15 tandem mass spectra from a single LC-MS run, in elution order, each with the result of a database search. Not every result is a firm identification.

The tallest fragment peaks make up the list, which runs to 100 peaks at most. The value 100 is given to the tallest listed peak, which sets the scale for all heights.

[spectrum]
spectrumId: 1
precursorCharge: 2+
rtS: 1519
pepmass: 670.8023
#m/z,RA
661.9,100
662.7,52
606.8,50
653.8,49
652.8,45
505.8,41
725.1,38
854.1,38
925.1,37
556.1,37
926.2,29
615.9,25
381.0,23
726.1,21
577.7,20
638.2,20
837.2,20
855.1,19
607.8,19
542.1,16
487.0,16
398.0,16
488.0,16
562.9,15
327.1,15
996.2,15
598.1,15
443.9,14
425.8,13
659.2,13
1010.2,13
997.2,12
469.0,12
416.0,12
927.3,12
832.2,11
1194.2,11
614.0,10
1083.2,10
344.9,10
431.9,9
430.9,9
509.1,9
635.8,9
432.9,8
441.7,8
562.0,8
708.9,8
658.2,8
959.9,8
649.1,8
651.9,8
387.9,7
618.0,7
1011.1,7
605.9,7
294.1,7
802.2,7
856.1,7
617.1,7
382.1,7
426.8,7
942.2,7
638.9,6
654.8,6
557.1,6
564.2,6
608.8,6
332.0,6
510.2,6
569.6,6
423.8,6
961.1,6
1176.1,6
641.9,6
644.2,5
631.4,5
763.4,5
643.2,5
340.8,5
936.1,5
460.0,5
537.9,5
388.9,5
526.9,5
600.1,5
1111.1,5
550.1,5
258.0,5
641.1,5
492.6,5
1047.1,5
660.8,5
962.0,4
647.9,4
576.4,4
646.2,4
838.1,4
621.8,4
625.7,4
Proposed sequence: ADASAAESEQSFK (0.99)
Calculated monoisotopic mass: 1339.5892 Da
Bonds covered: 11 of 12
What each peak is:
  294.1 y2 +FK
  381.0 y3 +S
  509.1 y4 +Q
  638.2 y5 +E
  725.1 y6 +S
  854.1 y7 +E
  925.1 y8 +A
  996.2 y9 +A
  1083.2 y10 +S
  542.1 y10^2
  577.7 y11^2 +A
  258.0 b3 +ADA
  344.9 b4 +S
  416.0 b5 +A
  487.0 b6 +A
  615.9 b7 +E
  832.2 b9 +SE
  1047.1 b11 +QS
  1194.2 b12 +F
  837.2 y7-17
  327.1 b4-18
  398.0 b5-18
  469.0 b6-18
  598.1 b7-18
  942.2 b10-18
  387.9 a5
  661.9 p-18^2
  382.1 y3 13C
  617.1 b7 13C
  726.1 y6 13C
  838.1 y7-17 13C
  855.1 y7 13C
  997.2 y9 13C

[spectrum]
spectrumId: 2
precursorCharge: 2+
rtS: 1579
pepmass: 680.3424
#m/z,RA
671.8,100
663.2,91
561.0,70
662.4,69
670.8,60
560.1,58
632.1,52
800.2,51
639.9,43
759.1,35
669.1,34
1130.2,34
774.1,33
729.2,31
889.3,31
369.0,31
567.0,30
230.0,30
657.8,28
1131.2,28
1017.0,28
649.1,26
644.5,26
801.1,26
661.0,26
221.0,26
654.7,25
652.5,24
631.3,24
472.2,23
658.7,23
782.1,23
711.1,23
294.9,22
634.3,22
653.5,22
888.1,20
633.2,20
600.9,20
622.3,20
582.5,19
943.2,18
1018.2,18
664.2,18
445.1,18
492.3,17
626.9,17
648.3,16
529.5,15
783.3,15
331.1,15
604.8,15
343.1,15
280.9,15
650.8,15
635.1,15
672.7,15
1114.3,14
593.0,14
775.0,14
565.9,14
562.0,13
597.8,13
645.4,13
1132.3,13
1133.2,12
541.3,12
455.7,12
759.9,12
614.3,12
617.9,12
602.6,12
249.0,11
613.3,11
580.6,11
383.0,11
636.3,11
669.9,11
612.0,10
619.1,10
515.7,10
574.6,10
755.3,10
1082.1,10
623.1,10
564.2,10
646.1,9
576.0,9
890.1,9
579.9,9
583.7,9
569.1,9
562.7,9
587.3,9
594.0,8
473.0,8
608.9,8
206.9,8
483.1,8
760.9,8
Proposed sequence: TQLEEAQN[+0.9840]NAIK (0.65) or TQLEEAQNN[+0.9840]AIK (0.30)
The peaks do not settle the modification site.
What each peak is (top candidate):
  331.1 y3 +AIK
  445.1 y4 +N
  560.1 y5 +N[+0.9840]
  759.1 y7 +AQ
  888.1 y8 +E
  1130.2 y10 +LE
  230.0 b2 +TQ
  343.1 b3 +L
  472.2 b4 +E
  600.9 b5 +E
  800.2 b7 +AQ
  782.1 b7-18
  801.1 b7 13C
  1131.2 y10 13C

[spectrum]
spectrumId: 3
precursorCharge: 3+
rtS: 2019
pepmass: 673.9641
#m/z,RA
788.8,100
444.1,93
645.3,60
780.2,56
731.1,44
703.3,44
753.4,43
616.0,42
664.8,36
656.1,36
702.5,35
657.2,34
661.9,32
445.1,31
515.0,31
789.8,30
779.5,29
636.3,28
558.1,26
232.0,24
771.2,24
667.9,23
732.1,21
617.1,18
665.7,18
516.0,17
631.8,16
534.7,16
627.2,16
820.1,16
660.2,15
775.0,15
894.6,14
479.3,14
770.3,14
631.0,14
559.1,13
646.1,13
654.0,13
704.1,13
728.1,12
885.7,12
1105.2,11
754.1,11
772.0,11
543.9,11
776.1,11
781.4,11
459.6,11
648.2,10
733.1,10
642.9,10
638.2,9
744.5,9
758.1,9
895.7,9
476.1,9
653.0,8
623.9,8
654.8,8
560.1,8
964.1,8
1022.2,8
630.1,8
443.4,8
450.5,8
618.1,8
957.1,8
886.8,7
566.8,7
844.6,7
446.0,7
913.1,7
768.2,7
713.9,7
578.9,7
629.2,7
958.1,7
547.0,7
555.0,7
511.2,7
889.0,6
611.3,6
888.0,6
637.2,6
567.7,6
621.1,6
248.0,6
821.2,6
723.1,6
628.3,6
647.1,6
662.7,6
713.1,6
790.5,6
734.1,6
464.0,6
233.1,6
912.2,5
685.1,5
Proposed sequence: FGQTSHETTGGWDTAPDGR (0.99)
Calculated monoisotopic mass: 2018.8718 Da
Bonds covered: 6 of 18
What each peak is:
  232.0 y2 +GR
  444.1 y4 +PD
  515.0 y5 +A
  616.0 y6 +T
  731.1 y7 +D
  566.8 y11^2
  645.3 b12^2
  703.3 b13^2 +D
  753.4 b14^2 +T
  788.8 b15^2 +A
  894.6 b17^2 +PD
  713.1 y7-18
  636.3 b12-18^2
  885.7 b17-18^2
  667.9 p-18^3
  445.1 y4 13C
  732.1 y7 13C

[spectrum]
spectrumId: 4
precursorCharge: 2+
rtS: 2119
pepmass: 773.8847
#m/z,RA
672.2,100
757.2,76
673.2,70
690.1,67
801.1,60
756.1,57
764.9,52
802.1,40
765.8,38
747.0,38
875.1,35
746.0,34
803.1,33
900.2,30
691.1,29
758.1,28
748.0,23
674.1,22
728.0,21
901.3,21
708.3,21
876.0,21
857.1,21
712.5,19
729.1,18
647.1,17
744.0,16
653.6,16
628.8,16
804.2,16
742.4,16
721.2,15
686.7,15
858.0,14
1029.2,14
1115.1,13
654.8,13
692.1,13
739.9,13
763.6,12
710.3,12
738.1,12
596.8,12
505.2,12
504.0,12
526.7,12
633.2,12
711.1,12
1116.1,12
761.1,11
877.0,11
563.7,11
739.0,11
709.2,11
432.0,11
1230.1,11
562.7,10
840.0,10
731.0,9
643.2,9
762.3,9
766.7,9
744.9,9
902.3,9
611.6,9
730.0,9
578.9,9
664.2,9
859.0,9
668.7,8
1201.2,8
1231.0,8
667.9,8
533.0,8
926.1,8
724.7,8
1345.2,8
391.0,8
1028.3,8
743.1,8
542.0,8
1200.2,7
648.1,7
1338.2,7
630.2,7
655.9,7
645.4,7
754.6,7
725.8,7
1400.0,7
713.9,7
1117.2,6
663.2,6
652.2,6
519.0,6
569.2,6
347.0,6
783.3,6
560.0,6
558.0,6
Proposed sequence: SSESQQVEPDLTVK (0.99)
Calculated monoisotopic mass: 1545.7522 Da
Bonds covered: 7 of 13
What each peak is:
  347.0 y3 +TVK
  672.2 y6 +PDL
  801.1 y7 +E
  900.2 y8 +V
  1028.3 y9 +Q
  686.7 y12^2 +ESQ
  391.0 b4
  519.0 b5 +Q
  647.1 b6 +Q
  746.0 b7 +V
  875.1 b8 +E
  1200.2 b11 +PDL
  783.3 y7-18
  728.0 b7-18
  857.1 b8-18
  764.9 p-18^2
  648.1 b6 13C
  802.1 y7 13C
  858.0 b8-18 13C
  876.0 b8 13C
  901.3 y8 13C

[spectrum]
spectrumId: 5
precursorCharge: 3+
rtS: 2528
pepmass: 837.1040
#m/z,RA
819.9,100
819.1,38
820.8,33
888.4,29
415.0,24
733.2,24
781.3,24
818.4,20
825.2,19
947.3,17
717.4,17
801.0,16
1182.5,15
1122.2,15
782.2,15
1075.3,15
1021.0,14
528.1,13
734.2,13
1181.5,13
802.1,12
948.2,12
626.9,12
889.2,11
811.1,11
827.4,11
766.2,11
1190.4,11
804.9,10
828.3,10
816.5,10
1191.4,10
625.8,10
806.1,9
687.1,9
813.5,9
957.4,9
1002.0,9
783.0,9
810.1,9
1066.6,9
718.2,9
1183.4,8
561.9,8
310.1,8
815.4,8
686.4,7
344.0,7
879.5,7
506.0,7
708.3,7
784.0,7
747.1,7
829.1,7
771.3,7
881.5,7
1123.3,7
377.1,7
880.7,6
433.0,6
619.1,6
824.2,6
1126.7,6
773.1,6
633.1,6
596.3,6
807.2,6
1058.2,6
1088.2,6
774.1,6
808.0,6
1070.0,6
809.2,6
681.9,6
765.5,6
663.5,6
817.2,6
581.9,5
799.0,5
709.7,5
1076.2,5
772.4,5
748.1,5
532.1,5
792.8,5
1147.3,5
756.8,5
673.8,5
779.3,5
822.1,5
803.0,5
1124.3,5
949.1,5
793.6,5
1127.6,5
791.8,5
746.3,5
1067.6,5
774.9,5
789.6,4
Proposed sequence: KQLLLHPESDNSAQLSQIETEK as its M+1 isotope (0.99)
Calculated monoisotopic mass: 2507.2867 Da
Bonds covered: 11 of 21
What each peak is:
  377.1 y3 +TEK
  506.0 y4 +E
  619.1 y5 +I
  747.1 y6 +Q
  947.3 y8 +LS
  1075.3 y9 +Q
  888.4 y16^2
  1070.0 y19^2 +LLH
  1190.4 y21^2 +QL
  596.3 b5
  733.2 b6 +H
  681.9 b12^2
  717.4 b13^2 +A
  781.3 b14^2 +Q
  881.5 b16^2 +LS
  1002.0 b18^2 +QI
  1066.6 b19^2 +E
  1181.5 b21^2 or y21-18^2
  734.2 b6 13C
  948.2 y8 13C
  1076.2 y9 13C

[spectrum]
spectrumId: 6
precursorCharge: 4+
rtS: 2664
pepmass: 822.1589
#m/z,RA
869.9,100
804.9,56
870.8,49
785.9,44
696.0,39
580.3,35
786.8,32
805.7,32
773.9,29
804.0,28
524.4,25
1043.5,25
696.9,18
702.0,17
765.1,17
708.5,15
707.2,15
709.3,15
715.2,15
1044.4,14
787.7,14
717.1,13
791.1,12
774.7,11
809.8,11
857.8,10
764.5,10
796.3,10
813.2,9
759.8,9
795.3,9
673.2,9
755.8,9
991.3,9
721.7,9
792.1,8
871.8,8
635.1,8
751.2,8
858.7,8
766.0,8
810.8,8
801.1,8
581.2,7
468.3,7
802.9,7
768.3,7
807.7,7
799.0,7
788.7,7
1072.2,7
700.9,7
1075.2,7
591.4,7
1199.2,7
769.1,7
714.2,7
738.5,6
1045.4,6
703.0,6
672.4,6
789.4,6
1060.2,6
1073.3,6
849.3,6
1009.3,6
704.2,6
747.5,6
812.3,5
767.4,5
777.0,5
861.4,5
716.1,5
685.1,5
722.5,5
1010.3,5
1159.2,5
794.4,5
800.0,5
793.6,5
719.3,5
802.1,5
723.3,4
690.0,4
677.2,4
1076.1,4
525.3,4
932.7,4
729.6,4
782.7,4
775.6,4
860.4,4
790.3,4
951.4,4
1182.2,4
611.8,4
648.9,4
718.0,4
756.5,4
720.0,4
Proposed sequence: IHVEEVIYSEPSYPAPAPPPPHSEAEGEKK as its M+1 isotope (0.80)
What each peak is:
  702.0 y13^2
  785.9 y15^2 +PA
  524.4 y15^3
  869.9 y17^2 +PA
  1043.5 y20^2 +PSY
  696.0 y20^3
  773.9 b13^2
  857.8 b15^2 +PA
  580.3 y17^3 or a5

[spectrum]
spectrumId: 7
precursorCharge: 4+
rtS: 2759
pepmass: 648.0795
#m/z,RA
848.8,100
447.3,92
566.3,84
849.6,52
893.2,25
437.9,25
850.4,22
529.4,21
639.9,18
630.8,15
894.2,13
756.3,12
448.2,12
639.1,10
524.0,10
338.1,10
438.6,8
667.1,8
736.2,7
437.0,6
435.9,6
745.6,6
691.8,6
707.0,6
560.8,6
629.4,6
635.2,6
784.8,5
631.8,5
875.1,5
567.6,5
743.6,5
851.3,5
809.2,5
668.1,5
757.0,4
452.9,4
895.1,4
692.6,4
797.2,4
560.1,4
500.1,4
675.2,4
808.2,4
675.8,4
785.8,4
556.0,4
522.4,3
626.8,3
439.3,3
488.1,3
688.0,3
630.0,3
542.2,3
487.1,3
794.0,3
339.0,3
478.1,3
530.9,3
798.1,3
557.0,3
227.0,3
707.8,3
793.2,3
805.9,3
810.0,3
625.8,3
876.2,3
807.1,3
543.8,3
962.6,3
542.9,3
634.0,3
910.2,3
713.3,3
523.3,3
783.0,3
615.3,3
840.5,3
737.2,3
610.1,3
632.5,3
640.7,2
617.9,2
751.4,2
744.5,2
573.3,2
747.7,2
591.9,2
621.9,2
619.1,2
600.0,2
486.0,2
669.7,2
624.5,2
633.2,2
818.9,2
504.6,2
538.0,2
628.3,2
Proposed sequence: IYRPEEVRPLEEGQPETLDYR (0.99)
Calculated monoisotopic mass: 2588.2871 Da
Bonds covered: 4 of 20
What each peak is:
  338.1 y2 +YR
  667.1 y5 +TLD
  893.2 y7 +PE
  447.3 y7^2
  756.3 b12^2
  848.8 b14^2 +GQ
  566.3 y4 or b14^3
  894.2 y7 13C

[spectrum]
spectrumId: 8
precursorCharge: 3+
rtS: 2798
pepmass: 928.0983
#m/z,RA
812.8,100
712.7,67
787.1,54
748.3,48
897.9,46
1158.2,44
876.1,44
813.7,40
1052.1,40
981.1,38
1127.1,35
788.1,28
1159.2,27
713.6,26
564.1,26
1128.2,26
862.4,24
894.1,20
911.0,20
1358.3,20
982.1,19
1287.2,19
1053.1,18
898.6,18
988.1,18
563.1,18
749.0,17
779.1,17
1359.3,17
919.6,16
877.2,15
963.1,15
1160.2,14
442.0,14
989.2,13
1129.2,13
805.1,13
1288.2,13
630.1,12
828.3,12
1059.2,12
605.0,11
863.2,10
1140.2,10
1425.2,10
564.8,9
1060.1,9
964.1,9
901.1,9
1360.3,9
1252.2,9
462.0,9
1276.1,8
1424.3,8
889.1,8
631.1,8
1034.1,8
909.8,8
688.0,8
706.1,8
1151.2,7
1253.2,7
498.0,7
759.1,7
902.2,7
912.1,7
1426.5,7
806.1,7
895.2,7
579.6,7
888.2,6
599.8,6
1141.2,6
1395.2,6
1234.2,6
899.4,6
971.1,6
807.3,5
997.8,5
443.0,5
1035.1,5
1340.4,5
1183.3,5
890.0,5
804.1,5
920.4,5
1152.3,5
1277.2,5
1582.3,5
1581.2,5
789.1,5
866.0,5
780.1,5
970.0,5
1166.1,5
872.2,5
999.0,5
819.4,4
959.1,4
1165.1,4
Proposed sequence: N[+0.9840]SFITNC[+57.0215]ASPENDATSKSETPIELR (0.20) or NSFITN[+0.9840]C[+57.0215]ASPENDATSKSETPIELR (0.05)
The peaks do not settle the modification site.
What each peak is (top candidate):
  894.1 y16^2
  812.8 b15^2
  1127.1 b21^2
  911.0 b17-18^2
  564.1 b5 or y15^3

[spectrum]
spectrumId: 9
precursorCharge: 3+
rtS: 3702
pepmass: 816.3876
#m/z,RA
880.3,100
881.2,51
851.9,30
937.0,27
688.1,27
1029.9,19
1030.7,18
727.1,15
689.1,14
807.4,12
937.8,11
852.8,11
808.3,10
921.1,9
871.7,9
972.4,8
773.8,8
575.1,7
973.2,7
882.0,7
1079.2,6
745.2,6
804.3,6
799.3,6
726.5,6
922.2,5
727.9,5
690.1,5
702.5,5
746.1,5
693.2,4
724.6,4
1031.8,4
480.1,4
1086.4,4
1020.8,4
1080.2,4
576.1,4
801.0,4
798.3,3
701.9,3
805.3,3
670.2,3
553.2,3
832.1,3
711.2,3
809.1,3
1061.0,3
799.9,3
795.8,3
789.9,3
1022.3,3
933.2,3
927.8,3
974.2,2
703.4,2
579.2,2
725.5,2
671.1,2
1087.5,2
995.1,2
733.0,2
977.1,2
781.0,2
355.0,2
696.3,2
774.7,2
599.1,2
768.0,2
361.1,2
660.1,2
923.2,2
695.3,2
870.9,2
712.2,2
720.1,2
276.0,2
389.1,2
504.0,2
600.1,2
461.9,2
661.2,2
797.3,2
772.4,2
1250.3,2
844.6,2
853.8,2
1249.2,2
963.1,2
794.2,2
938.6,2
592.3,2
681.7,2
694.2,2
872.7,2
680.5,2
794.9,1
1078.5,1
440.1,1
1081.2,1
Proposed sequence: GAFIN[+0.9840]ALGSYPQFGTSGSSDDAKR (0.90)
Calculated monoisotopic mass: 2446.1401 Da
Bonds covered: 8 of 23
What each peak is:
  851.9 y16^2
  880.3 y17^2 +G
  937.0 y18^2 +L
  972.4 y19^2 +A
  1029.9 y20^2 +N[+0.9840]
  1086.4 y21^2 +I
  773.8 y22^3 +F
  575.1 b6
  688.1 b7 +L
  745.2 b8 +G
  832.1 b9 +S
  727.1 b8-18 or y14^2
  871.7 y17-17^2 or y17-18^2
  689.1 b7 13C

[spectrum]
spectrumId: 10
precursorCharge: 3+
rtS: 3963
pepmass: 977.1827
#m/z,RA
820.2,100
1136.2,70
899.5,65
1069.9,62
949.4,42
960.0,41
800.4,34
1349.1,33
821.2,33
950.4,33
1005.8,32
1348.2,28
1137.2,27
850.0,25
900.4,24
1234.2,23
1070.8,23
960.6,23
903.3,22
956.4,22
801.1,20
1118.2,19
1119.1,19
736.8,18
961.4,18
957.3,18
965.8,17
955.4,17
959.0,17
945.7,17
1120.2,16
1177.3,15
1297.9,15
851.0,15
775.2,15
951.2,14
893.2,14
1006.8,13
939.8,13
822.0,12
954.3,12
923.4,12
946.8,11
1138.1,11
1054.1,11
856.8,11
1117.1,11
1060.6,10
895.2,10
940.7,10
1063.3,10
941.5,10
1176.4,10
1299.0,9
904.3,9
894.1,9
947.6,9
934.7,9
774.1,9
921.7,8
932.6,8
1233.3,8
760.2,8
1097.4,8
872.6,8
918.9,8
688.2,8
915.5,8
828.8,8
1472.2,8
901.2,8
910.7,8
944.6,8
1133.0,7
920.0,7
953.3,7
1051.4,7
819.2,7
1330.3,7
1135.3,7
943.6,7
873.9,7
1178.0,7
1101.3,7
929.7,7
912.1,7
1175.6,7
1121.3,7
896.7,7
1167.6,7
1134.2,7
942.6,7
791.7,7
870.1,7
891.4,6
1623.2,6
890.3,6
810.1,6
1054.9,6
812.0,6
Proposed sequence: SM[+15.9949]TQN[+0.9840]NVGALVVVKPGEQTSIAGIITER (0.35) or SM[+15.9949]TQ[+0.9840]NNVGALVVVKPGEQTSIAGIITER (0.35) or SM[+15.9949]TQNN[+0.9840]VGALVVVKPGEQTSIAGIITER (0.25)
The peaks do not settle the modification site.
What each peak is (top candidate):
  872.6 y8
  1060.6 y10 +TS
  736.8 y14^2
  800.4 y15^2 +K
  850.0 y16^2 +V
  899.5 y17^2 +V
  949.4 y18^2 +V
  1005.8 y19^2 +L
  1069.9 y21^2 +GA
  1176.4 y23^2 +NV
  1297.9 y25^2 +QN[+0.9840]
  1348.2 y26^2 +T
  775.2 b7-17
  903.3 b9-17
  904.3 b9-17 13C

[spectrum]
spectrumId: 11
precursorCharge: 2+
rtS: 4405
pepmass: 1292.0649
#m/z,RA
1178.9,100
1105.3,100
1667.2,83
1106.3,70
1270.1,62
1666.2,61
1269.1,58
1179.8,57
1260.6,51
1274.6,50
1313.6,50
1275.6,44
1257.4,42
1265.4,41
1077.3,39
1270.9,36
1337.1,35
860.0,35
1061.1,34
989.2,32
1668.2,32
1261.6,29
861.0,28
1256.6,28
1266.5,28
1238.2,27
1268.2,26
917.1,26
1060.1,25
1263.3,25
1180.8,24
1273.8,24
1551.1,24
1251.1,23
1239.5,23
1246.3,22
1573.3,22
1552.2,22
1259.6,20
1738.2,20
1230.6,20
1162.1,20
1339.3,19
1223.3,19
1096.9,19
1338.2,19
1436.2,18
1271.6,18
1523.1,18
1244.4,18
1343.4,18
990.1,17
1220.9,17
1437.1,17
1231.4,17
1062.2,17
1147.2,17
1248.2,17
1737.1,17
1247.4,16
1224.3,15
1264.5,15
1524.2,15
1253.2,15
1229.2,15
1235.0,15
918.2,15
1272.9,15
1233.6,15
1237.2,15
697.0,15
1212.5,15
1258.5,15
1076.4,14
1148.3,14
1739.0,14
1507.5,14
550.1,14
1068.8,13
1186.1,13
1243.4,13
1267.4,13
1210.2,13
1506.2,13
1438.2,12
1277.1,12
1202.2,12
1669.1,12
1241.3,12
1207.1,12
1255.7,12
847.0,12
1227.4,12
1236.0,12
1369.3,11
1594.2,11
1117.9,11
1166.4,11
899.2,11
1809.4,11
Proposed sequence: ILFGPSC[+57.0215]AAN[+0.9840]DVNYAEYFNEC[+57.0215]K (0.60) or ILFGPSC[+57.0215]AANDVN[+0.9840]YAEYFNEC[+57.0215]K (0.05)
The peaks do not settle the modification site.
What each peak is (top candidate):
  550.1 y4
  697.0 y5 +F
  860.0 y6 +Y
  989.2 y7 +E
  1060.1 y8 +A
  1223.3 y9 +Y
  1337.1 y10 +N
  1077.3 y18^2
  1105.3 y19^2 +G
  1178.9 y20^2 +F
  917.1 b9
  1147.2 b11 +N[+0.9840]D
  1246.3 b12 +V
  899.2 b9-18
  1343.4 b13-17
  918.2 b9 13C
  990.1 y7 13C
  1148.3 b11 13C
  1224.3 y9 13C
  1247.4 b12 13C
  1338.2 y10 13C

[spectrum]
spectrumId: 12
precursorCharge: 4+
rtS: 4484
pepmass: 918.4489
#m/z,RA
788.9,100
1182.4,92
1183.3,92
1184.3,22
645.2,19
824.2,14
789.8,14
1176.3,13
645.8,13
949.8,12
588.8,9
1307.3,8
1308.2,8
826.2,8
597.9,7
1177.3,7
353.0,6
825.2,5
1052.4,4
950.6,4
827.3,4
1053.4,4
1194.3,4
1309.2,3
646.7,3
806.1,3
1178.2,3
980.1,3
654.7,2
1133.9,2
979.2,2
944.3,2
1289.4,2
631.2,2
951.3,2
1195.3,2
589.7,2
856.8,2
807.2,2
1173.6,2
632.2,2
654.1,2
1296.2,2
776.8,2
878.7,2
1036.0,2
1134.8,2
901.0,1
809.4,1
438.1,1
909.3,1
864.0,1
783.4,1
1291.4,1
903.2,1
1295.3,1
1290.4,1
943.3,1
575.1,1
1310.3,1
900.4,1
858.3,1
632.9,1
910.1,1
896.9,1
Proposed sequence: APIGVGDTIPDGTLPYFDENDQMQNVSIHSLAAGK (0.90)
Calculated monoisotopic mass: 3669.7621 Da
Bonds covered: 6 of 34
What each peak is:
  856.8 y16^2
  1052.4 y19^2 +FDE
  1133.9 y20^2 +Y
  1182.4 y21^2 +P
  788.9 y21^3
  826.2 y22^3 +L
  949.8 y26^3
  824.2 b9
  1194.3 b13
  1307.3 b14 +L
  980.1 b19^2
  806.1 b9-18
  1176.3 b13-18
  825.2 b9 13C
  1177.3 b13-18 13C
  1195.3 b13 13C
  1308.2 b14 13C

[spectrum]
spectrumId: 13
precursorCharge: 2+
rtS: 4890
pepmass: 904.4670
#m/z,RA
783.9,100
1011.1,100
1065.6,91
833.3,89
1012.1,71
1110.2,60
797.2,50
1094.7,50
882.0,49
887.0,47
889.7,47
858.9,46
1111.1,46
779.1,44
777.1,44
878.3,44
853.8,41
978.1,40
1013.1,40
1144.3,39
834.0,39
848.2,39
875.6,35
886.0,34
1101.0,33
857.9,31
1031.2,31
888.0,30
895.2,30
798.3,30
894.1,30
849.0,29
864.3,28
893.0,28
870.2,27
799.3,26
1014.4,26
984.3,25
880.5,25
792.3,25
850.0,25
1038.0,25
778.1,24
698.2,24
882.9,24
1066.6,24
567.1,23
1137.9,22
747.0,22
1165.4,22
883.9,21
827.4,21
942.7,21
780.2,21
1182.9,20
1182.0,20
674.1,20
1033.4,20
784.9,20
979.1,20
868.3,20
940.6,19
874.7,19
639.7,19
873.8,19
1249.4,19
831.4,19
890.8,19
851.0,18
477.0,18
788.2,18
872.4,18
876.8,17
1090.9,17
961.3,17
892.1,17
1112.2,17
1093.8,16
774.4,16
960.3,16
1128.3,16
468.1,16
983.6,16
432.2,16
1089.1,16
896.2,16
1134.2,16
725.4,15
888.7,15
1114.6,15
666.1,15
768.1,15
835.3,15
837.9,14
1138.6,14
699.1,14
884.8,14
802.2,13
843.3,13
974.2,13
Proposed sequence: LTLADALVYACNQGVEK (0.45)
What each peak is:
  432.2 y4
  674.1 y6 +NQ
  777.1 y7 +C
  848.2 y8 +A
  1011.1 y9 +Y
  1110.2 y10 +V
  698.2 b7
  960.3 b9 +VY
  1031.2 b10 +A
  1134.2 b11 +C
  567.1 b6-18
  797.2 b8 or y15^2
  895.2 p-18^2
  699.1 b7 13C
  778.1 y7 13C
  1012.1 y9 13C
  1111.1 y10 13C

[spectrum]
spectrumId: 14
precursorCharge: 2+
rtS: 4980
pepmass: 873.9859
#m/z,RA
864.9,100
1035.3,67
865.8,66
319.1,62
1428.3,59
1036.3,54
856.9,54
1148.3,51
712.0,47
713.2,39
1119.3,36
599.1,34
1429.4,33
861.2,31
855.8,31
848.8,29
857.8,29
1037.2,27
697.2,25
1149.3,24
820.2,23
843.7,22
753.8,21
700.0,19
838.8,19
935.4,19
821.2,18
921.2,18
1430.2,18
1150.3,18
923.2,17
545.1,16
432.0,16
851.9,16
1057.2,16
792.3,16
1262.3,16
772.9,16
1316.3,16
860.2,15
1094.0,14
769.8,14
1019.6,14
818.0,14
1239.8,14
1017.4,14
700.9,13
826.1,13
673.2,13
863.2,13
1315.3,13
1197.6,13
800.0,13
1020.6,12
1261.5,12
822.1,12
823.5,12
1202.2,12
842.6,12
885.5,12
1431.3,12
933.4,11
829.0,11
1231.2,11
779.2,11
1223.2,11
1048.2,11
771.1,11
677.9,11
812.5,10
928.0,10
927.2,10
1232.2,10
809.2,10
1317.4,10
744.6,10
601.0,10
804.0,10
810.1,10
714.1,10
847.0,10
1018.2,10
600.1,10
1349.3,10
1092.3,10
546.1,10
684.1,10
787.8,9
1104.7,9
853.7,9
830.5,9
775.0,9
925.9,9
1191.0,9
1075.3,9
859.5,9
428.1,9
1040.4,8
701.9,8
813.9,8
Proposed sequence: AADVEILNTFQLLTAK (0.99)
Calculated monoisotopic mass: 1745.9564 Da
Bonds covered: 9 of 15
What each peak is:
  319.1 y3 +TAK
  432.0 y4 +L
  545.1 y5 +L
  673.2 y6 +Q
  820.2 y7 +F
  921.2 y8 +T
  1035.3 y9 +N
  1148.3 y10 +L
  1261.5 y11 +I
  599.1 b6
  712.0 b7 +L
  826.1 b8 +N
  927.2 b9 +T
  1202.2 b11 +FQ
  1315.3 b12 +L
  1428.3 b13 +L
  809.2 b8-17
  1057.2 b10-17
  684.1 a7
  864.9 p-18^2
  600.1 b6 13C
  1036.3 y9 13C
  1149.3 y10 13C
  1429.4 b13 13C

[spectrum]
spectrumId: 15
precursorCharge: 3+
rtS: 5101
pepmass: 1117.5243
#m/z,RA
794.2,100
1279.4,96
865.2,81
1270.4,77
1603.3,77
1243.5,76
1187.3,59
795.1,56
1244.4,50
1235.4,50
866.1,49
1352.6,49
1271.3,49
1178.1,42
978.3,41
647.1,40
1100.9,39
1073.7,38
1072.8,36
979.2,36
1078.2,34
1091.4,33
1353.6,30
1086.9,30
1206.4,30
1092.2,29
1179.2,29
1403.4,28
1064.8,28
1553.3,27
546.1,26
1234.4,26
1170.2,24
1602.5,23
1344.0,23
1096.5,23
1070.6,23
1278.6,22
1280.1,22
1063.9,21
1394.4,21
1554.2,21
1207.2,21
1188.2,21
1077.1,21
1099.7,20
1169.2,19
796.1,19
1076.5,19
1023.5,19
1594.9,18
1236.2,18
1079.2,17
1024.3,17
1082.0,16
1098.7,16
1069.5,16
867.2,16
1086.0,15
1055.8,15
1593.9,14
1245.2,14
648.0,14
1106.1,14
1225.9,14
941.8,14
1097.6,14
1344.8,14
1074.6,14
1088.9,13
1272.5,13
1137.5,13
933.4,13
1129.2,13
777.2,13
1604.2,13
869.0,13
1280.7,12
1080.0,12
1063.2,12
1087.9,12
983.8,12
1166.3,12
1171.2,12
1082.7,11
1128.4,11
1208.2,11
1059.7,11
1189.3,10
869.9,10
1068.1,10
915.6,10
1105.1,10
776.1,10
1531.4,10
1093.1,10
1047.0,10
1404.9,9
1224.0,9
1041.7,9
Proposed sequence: MTLSHDNTGPDPSWDVEYVEVIAFTDNAVK (0.90)
Calculated monoisotopic mass: 3349.5449 Da
Bonds covered: 14 of 29
What each peak is:
  546.1 y5
  647.1 y6 +T
  794.2 y7 +F
  865.2 y8 +A
  978.3 y9 +I
  1206.4 y11 +EV
  1091.4 y19^2
  1225.9 y22^2 +GPD
  1073.7 y29^3
  941.8 b17^2
  1023.5 b18^2 +Y
  1072.8 b19^2 +V
  1137.5 b20^2 +E
  1187.3 b21^2 +V
  1243.5 b22^2 +I
  1279.4 b23^2 +A
  1352.6 b24^2 +F
  1403.4 b25^2 +T
  1553.3 b28^2 +DNA
  1602.5 b29^2 +V
  777.2 y7-17
  1128.4 b20-18^2
  648.0 y6 13C
  795.1 y7 13C
  866.1 y8 13C
  1207.2 y11 13C

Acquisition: Proteolytic enzyme: trypsin. Fragmentation used: CID. Fragment m/z values are accurate only to about 0.5.